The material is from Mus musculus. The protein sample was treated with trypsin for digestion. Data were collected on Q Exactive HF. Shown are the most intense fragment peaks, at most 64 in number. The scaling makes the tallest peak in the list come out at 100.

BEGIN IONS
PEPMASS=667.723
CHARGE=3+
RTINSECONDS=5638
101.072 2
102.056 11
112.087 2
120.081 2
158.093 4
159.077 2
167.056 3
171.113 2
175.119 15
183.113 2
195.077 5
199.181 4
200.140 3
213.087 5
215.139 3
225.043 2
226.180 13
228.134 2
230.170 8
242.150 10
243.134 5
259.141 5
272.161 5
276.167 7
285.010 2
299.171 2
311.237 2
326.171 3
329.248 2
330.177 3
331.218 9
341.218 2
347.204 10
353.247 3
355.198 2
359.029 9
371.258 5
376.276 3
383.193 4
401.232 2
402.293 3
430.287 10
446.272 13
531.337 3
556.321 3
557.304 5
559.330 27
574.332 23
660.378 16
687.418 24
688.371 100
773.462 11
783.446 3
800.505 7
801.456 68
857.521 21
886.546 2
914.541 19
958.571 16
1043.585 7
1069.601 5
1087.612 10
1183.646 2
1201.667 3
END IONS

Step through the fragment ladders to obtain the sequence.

The precursor sits at m/z 667.723 with charge 3+, so the neutral mass is 2000.147 Da.

Starting from water plus a proton (19.018), the y series reads from the C-terminus:
y1 175.119: +156.101 = R
y2 276.167: +101.048 = T
y3 347.204: +71.037 = A
y4 446.272: +99.068 = V
y5 574.332: +128.060 = Q
y6 687.418: +113.086 = L/I
y7 800.505: +113.087 = L/I
y8 857.521: +57.016 = G
y9 958.571: +101.050 = T
y10 1087.612: +129.041 = E
Beyond the last y ion, up to the whole peptide (MH+): 913.54 = a gap (residues unknown)

b-ion series, N-terminus onward, starting at 1.007 (a proton):
b1 331.218: +330.211 = T with the terminal +229.16
b2 430.287: +99.069 = V
b3 559.330: +129.043 = E
b4 688.371: +129.041 = E
b5 801.456: +113.085 = L/I
b6 914.541: +113.085 = L/I
b7 1043.585: +129.044 = E

Record: peptide (tmt)-TVEELLETGLIQVATR, matched; mass 2000.136 Da, calculated. Note that the steps do not separate L from I.

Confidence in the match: secure
Ion assignments: 175.119 = y1; 276.167 = y2; 347.204 = y3; 446.272 = y4; 574.332 = y5; 687.418 = y6; 800.505 = y7; 857.521 = y8; 958.571 = y9; 1087.612 = y10; 331.218 = b1; 430.287 = b2; 559.330 = b3; 688.371 = b4; 801.456 = b5; 914.541 = b6; 1043.585 = b7; 158.093 = y1-NH3; 259.141 = y2-NH3; 330.177 = y3-NH3; 556.321 = y5-H2O; 557.304 = y5-NH3; 1069.601 = y10-H2O; 783.446 = b5-H2O; 1183.646 = b9-H2O; 402.293 = a2; 531.337 = a3; 660.378 = a4; 773.462 = a5; 886.546 = a6; 159.077 = internal-TG; 171.113 = internal-GL; 200.140 = internal-QV-CO; 215.139 = internal-EL-CO; 228.134 = internal-QV; 242.150 = internal-IQ; 243.134 = internal-EL; 272.161 = internal-TGL; 299.171 = internal-QVA; 341.218 = internal-IQV; 101.072 = imm Q; 102.056 = imm E; 112.087 = imm R-NH3; 230.170 = tag ion